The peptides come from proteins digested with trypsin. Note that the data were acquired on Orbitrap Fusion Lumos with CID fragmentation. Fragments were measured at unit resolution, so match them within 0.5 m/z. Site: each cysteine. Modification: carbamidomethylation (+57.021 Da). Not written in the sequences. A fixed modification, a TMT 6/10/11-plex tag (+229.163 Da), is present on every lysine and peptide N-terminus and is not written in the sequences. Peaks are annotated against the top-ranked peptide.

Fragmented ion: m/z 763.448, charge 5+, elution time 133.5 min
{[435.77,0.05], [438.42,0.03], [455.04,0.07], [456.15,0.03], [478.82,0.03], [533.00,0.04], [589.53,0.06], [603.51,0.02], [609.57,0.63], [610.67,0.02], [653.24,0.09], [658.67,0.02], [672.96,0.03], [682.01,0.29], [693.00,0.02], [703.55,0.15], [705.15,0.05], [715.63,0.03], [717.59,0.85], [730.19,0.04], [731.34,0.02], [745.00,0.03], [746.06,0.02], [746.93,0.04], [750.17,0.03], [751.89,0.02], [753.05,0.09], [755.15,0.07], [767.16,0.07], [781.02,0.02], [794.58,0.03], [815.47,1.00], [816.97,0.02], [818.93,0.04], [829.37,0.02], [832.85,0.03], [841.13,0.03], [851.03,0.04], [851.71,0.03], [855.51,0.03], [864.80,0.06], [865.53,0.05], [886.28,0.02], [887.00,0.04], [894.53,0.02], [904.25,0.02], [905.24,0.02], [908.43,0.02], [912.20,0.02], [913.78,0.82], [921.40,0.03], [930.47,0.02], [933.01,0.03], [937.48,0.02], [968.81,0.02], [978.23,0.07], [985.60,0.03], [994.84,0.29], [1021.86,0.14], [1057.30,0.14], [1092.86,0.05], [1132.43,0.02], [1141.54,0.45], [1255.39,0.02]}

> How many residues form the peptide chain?
The peptide has 32 residues.

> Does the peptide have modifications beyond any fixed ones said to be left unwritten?
Negative.

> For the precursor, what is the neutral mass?
3812.204 Da, i.e. (m/z − 1.00728) × 5.

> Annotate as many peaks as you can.
653.24 = y8++ or b11++, 682.01 = b12++, 717.59 = b13++, 815.47 = b15++, 851.03 = b16++, 913.78 = y13++, 994.84 = b19++, 1021.86 = y15++, 1057.30 = y16++, 1092.86 = y17++, 1141.54 = b22++ or y18++

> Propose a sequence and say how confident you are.
GVAGALRPLLQGAVPAASEPPVLDVKRPFLCR
Certainty: 0.99

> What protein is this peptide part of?
Cytochrome b-c1 complex subunit Rieske, mitochondrial (Uqcrfs1, Q9CR68), residues 21 to 52.

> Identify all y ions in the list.
y13, y15, y16 and y17.